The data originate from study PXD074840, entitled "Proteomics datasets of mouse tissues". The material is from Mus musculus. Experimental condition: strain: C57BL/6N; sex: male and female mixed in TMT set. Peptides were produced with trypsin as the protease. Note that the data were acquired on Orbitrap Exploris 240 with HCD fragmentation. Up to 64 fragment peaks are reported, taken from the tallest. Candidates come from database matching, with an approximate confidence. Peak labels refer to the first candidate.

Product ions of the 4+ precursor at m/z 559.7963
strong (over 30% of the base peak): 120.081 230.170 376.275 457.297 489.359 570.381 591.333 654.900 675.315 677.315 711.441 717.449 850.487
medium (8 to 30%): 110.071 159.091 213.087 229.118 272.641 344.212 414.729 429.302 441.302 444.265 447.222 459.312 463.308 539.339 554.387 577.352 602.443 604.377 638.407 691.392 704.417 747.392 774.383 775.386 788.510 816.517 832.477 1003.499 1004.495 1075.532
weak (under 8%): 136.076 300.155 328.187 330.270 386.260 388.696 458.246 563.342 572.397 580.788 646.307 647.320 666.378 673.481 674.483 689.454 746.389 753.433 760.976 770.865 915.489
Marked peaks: y1 +K[TMT6plex] (376.275), y2 +S (463.308), y3 +N (577.352), y4 +N (691.392), y5++ +H (414.729), y6 +S (915.489), y6++ (458.246), y8++ +MN (580.788), y9++ +M (646.307), b2 +[TMT6plex]-VD (444.265), b3 +F (591.333), b4 +L (704.417), b5 +Q (832.477), a3 (563.342), imm H (110.071), imm F (120.081), tag ion (230.170)
Likeliest peptide: [TMT6plex]-VDFLQLMMNSHNNSK[TMT6plex] (almost certain, 98%)
Chemical formula: C91[13C]8H160N24[15N]2O28S2; Theoretical neutral mass: 2235.1546 Da; Error: +0.7 ppm; Cleavages seen: 12 of 14; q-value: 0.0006; Order taken from the database: V1-D2, M8-N9
Likely also present: [TMT6plex]-NILFVITK[TMT6plex]PDVYK[TMT6plex] (4+, m/z 560.10): b2 (457.297), y2 (539.339), b3 (570.381), y3 (638.407), b4 (717.449), y4 (753.433), b5 (816.517), y5 (850.487)